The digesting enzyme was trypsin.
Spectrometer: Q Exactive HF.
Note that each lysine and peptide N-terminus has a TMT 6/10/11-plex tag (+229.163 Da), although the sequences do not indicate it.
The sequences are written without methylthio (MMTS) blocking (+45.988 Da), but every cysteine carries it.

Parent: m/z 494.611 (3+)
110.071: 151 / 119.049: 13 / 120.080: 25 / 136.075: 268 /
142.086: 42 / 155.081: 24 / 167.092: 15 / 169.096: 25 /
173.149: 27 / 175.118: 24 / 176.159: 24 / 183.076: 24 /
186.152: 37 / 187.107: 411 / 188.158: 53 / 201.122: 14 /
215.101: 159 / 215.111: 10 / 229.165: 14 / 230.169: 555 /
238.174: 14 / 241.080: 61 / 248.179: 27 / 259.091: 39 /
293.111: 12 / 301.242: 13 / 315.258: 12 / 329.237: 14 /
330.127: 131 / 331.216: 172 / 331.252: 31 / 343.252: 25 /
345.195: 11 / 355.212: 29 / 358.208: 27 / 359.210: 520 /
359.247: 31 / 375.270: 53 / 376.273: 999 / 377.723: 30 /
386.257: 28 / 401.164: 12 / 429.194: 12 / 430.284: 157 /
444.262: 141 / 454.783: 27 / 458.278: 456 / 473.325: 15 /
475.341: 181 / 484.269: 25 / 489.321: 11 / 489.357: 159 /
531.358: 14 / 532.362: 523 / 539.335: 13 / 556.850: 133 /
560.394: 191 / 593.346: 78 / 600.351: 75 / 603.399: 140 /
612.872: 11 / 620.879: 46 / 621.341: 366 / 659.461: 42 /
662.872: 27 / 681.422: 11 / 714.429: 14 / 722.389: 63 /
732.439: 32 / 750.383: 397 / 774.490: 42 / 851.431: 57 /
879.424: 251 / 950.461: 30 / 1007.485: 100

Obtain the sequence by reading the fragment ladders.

Precursor m/z 494.611 at 3+ works out to 1480.811 Da neutral mass.

The y ladder begins at 19.018 (water plus a proton) and is read from the C-terminus:
y1 376.273: +357.255 = K(+229.16)
y2 475.341: +99.068 = V
y3 532.362: +57.021 = G
y4 603.399: +71.037 = A
y5 732.439: +129.040 = E
Between the last y ion and the whole peptide (MH+): 749.38 = an open gap

The b series goes from the N-terminus, and its starting value is a proton (1.007):
b1 359.210: +358.203 = E with the terminal +229.16
b2 458.278: +99.068 = V
b3 621.341: +163.063 = Y
b4 750.383: +129.042 = E
b5 879.424: +129.041 = E
b6 950.461: +71.037 = A
b7 1007.485: +57.024 = G
Gap between the last b ion and the whole peptide (MH+, less water): 456.32 = a gap, perhaps K(+229.16) + V

So the match is EVYEEAGVK, and its mass works out to 1480.818 Da.

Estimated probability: 99%
Fragment assignments:
  376.27 y1
  475.34 y2
  238.17 y2²⁺
  532.36 y3
  603.40 y4
  732.44 y5
  359.21 b1
  458.28 b2
  621.34 b3
  750.38 b4
  879.42 b5
  950.46 b6
  1007.49 b7
  359.25 y1-NH3
  714.43 y5-H2O
  358.21 y5-NH3²⁺
  331.22 a1
  430.28 a2
  593.35 a3
  722.39 a4
  851.43 a5
  241.08 int(EE-H2O)
  259.09 int(EE)
  293.11 int(YE)
  330.13 int(EEA)
  136.08 imm. Y
  230.17 whole tag